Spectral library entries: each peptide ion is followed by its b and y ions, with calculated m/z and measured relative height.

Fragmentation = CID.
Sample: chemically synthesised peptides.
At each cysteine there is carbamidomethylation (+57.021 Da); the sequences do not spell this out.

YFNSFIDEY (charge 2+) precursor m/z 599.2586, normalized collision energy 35
182.081 17 y1
311.124 11 y2
425.182 7 b3
426.151 65 y3
512.214 8 b4
539.235 21 y4
659.282 22 b5
686.303 7 y5
772.366 100 b6
773.335 48 y6
887.378 23 y7
1016.436 45 b8
1034.447 1 y8

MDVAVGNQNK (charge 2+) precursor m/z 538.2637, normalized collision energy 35
247.075 16 b2
261.156 4 y2
330.177 1 y6^2
346.143 27 b3
389.214 9 y3
415.230 13 y8^2
417.180 28 b4
472.743 2 y9^2
503.257 12 y4
516.249 61 b5
560.279 100 y5
573.270 6 b6
659.347 44 y6
687.313 3 b7
730.384 38 y7
815.372 5 b8
829.453 17 y8
929.415 6 b9
944.480 6 y9

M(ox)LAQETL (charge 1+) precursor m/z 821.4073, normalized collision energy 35
261.127 7 b2
332.164 9 b3
362.192 2 y3
460.222 16 b4
490.251 13 y4
561.288 25 y5
589.265 67 b5
674.372 3 y6
690.313 100 b6

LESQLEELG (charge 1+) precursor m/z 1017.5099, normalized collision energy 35
458.225 3 b4
560.293 1 y5
571.309 4 b5
688.351 2 y6
700.351 15 b6
775.383 4 y7
829.394 32 b7
942.478 100 b8

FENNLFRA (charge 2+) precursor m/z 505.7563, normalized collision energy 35
246.156 24 y2
253.658 3 y4^2
277.118 41 b2
367.701 2 y6^2
391.161 13 b3
393.224 100 y3
432.222 6 y7^2
461.233 58 b7^2
506.309 3 y4
618.288 22 b5
620.352 14 y5
734.394 87 y6
765.357 8 b6
863.437 7 y7

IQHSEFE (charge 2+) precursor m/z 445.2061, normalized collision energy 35
148.060 37 y1
233.624 2 b4^2
242.150 3 b2
295.129 57 y2
298.145 2 b5^2
324.635 6 y5^2
371.680 23 b6^2
379.209 13 b3
388.664 3 y6^2
424.171 2 y3
466.241 4 b4
511.203 4 y4
595.283 46 b5
648.262 8 y5
742.352 100 b6
776.321 4 y6

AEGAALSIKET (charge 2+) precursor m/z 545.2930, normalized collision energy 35
201.087 16 b2
249.108 13 y2
258.108 11 b3
329.146 18 b4
377.203 49 y3
381.224 2 y7^2
400.183 22 b5
421.243 4 b9^2
445.253 10 y9^2
485.764 78 b10^2
490.287 27 y4
509.774 6 y10^2
513.267 66 b6
577.319 100 y5
600.299 16 b7
690.403 58 y6
713.383 34 b8
761.440 47 y7
832.477 7 y8
841.478 49 b9
889.499 62 y9
970.520 55 b10

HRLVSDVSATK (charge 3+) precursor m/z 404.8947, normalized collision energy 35
147.113 15 y1
203.618 4 y4^2
204.129 9 b3^2
248.160 14 y2
253.664 23 b4^2
294.167 9 b2
297.180 13 b5^2
319.198 10 y3
354.693 100 b6^2
447.743 22 b8^2
460.258 7 y9^2
483.262 20 b9^2
505.298 31 y5
506.320 22 b4
533.786 26 b10^2
538.309 17 y10^2
593.352 3 b5
620.325 12 y6
707.357 18 y7
708.379 20 b6
806.425 1 y8
807.447 7 b7
894.479 2 b8
965.516 4 b9

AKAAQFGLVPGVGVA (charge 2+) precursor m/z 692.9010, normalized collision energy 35
246.145 5 y3
342.214 1 b4
345.213 1 y4
402.235 2 y5
470.272 2 b5
492.287 1 b10^2
499.287 90 y6
520.798 2 b11^2
570.332 10 b12^2
598.356 33 y7
617.341 10 b6
648.377 37 b14^2
657.382 6 y14^2
674.362 10 b7
768.461 4 y9
787.446 17 b8
886.515 100 b9
915.530 4 y10
983.567 2 b10
1040.589 2 b11
1043.588 2 y11
1139.657 7 b12
1196.679 3 b13